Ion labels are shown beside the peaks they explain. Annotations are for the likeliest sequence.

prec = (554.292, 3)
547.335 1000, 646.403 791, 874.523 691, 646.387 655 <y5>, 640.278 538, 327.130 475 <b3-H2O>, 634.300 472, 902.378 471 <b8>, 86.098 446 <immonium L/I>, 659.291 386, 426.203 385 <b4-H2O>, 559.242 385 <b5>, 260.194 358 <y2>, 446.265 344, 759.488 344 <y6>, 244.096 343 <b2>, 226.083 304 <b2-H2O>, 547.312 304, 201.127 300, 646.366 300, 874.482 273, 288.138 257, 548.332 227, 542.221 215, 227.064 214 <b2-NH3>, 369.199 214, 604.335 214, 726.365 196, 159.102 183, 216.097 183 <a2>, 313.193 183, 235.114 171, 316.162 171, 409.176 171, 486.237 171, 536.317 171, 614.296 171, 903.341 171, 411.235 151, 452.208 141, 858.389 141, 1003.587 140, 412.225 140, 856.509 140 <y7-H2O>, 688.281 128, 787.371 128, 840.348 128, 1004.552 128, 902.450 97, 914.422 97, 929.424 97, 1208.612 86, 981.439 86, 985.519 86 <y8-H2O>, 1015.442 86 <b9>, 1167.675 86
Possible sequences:
#1 NETVDVEDIVTWLK 90%
PTMs: none; Formula: C74H117N17O26; Matched intensity: 33%; Backbone bonds with an ion: 5 of 13; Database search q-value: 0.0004; From protein: Zinc finger CCHC domain-containing protein 3 (ZCCHC3, Q9NUD5); Protein positions: 261-274; Neutral mass: 1659.854 Da

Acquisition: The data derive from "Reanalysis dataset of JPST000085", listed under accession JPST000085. Derived from Homo sapiens. Sample conditions: strain: 585A1 induced pluripotent stem cell line; material: cells. The proteins underwent trypsin digestion. MS instrument: TripleTOF 5600.